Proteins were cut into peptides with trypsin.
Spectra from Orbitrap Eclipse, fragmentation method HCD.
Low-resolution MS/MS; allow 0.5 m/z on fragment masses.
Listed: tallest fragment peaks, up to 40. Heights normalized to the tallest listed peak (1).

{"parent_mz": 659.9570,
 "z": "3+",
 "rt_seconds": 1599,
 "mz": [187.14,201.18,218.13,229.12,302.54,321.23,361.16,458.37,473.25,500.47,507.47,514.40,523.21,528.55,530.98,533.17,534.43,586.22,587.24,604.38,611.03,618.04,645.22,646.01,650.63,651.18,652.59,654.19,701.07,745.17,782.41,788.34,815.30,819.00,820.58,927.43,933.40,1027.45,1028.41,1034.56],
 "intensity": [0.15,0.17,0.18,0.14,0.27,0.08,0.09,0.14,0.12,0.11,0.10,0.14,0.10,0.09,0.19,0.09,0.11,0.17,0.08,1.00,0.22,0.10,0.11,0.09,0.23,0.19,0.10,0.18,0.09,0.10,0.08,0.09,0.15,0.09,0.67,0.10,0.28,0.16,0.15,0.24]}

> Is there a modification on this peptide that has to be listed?
None.

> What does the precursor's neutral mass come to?
Applying (m/z − 1.00728) × 3 yields 1976.849 Da.

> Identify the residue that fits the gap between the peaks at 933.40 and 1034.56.
Peak-to-peak difference 101.16; matches threonine (T), residue mass 101.05.

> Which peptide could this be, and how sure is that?
VENDENNETLSEPGESSK
Conf.: high, 99%
Competing matches: n/a

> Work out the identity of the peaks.
m/z 604.38: y6
m/z 820.58: y8 or b15-H2O++
m/z 933.40: y9
m/z 1034.56: y10
m/z 654.19: parent-H2O+++
m/z 201.18: a2
m/z 1027.45: b9-H2O
m/z 815.30: b7
m/z 229.12: b2
m/z 458.37: b4 or y9-H2O++
m/z 514.40: b9-H2O++
m/z 507.47: y5
m/z 927.43: b8-NH3
m/z 523.21: b9++
m/z 321.23: y3

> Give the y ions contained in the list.
y3, y5, y6, y9 and y10.

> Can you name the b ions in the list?
b2, b7 and b9.